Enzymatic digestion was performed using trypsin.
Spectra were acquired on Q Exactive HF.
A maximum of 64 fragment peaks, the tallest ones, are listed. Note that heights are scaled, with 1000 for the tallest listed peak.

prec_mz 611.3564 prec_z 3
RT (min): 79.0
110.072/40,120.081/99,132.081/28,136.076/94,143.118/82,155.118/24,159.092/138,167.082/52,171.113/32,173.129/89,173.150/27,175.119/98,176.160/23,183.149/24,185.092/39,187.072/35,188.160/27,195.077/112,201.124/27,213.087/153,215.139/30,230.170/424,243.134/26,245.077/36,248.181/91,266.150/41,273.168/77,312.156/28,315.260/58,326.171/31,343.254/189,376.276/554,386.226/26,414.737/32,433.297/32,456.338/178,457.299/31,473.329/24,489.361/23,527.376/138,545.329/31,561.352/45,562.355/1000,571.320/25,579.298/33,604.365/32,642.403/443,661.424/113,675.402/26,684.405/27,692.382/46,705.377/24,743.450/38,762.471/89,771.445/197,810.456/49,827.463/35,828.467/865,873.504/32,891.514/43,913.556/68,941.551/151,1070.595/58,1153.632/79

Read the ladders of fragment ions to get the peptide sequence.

Given a precursor m/z of 611.3564 and a charge of 3+, the neutral mass equals 1831.047 Da.

y-ion series, C-terminus onward, starting at 19.018 (water plus a proton):
y1 376.276: +357.258 = K(+229.16)
y2 562.355: +186.079 = W
y3 661.424: +99.069 = V
y4 762.471: +101.047 = T
y5 891.514: +129.043 = E
Subtracting the last y ion from MH+: 940.54 = residues left unassigned

We read the b series from the N-terminus, starting from a proton (1.007):
b1 343.254: +342.247 = L/I with the terminal +229.16
b2 456.338: +113.084 = L/I
b3 527.376: +71.038 = A
b4 642.403: +115.027 = D
b5 771.445: +129.042 = E
b6 828.467: +57.022 = G
b7 941.551: +113.084 = L/I
b8 1070.595: +129.044 = E

(tmt)-LIADEGIETVWK(tmt) matches; calculated mass 1831.050 Da. Caveat: nothing in these steps tells L from I.

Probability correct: 0.99
Fragment matches: y(1) at 376.276; y(2) at 562.355; y(3) at 661.424; y(4) at 762.471; y(5) at 891.514; b(1) at 343.254; b(2) at 456.338; b(3) at 527.376; b(4) at 642.403; b(5) at 771.445; b(6) at 828.467; b(7) at 941.551; b(8) at 1070.595; y(2)-NH3 at 545.329; y(2)-NH3++ at 273.168; y(5)-H2O at 873.504; b(6)-H2O at 810.456; b(9)-H2O at 1153.632; a(1) at 315.260; a(5) at 743.450; a(7) at 913.556; internal GI-CO at 143.118; internal GI at 171.113; internal TV-CO at 173.129; internal AD at 187.072; internal TV at 201.124; internal IE-CO at 215.139; internal IE at 243.134; internal DE at 245.077; immonium W at 159.092; intact tag at 230.170